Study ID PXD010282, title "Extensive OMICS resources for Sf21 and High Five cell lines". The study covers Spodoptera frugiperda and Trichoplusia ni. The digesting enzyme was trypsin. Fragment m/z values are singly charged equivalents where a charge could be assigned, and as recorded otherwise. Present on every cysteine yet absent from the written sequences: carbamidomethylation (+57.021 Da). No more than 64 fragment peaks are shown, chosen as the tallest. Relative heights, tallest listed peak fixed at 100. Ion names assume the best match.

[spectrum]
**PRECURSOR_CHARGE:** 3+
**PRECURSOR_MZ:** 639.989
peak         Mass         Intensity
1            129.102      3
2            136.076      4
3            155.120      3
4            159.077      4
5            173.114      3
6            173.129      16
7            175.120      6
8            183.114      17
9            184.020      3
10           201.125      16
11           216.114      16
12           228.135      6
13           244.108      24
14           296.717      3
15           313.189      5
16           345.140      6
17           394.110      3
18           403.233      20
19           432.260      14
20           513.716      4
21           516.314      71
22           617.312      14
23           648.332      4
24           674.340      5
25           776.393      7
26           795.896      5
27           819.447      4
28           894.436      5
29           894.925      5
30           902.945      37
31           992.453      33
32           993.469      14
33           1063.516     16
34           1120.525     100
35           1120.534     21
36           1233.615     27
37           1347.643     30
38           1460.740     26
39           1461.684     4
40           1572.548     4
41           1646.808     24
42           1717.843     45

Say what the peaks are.
y3: 432.260
y5: 648.332
y6: 776.393
y9: 1063.516
y10: 1120.525
y11: 1233.615
y11++: 617.312
y12: 1347.643
y12++: 674.340
y13: 1460.740
y15: 1646.808
y16: 1717.843
y17++: 902.945
b2: 201.125
y1-H2O: 129.102
y17-NH3++: 894.436
b2-H2O: 183.114
a2: 173.129
internal-SA: 159.077
internal-LN: 228.135
internal-SEQ: 345.140

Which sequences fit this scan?
ISAGELNLGASEQTDERK [confident]